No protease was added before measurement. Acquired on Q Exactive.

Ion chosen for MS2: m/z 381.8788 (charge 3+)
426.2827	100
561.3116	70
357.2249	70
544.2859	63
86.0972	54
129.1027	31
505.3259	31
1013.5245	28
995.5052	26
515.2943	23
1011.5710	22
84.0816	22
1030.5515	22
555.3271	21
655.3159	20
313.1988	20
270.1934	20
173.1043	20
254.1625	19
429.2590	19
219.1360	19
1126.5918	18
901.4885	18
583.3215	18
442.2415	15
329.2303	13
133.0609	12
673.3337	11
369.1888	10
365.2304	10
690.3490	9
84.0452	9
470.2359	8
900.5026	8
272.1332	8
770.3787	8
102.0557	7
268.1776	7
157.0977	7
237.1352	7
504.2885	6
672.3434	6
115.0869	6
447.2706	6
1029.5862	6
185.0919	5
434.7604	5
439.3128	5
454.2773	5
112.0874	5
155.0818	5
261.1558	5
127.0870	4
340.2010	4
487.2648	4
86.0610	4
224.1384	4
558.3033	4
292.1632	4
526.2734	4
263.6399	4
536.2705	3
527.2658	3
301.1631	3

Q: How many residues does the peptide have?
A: 10 residues.

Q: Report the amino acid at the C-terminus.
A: N, that is, asparagine.

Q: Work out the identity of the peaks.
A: 133.0609 [y1], 261.1558 [y2], 504.2885 [y4], 561.3116 [y5], 690.3490 [y6], 270.1934 [b2], 357.2249 [b3], 454.2773 [b4], 583.3215 [b5], 292.1632 [b5++], 442.2415 [b8++], 1011.5710 [b9], 487.2648 [y4-NH3], 544.2859 [y5-NH3], 672.3434 [y6-H2O], 673.3337 [y6-NH3], 770.3787 [y7-NH3], 127.0870 [b2-NH3++], 340.2010 [b3-NH3], 329.2303 [a3], 426.2827 [a4], 555.3271 [a5], 157.0977 [SP-CO internal], 185.0919 [SP internal], 301.1631 [GSR internal], 429.2590 [GSRK internal], 470.2359 [RSPE internal], 84.0452 [immonium E-H2O], 84.0816 [immonium K-NH3], 86.0972 [immonium L/I], 102.0557 [immonium E], 112.0874 [immonium R-NH3]

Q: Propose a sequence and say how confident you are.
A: IRSPEGSRKN, probability 0.99

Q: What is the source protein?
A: Collagen alpha-1(II) chain (COL2A1, P02458), residues 1269 to 1278 (shared; other genes: 1).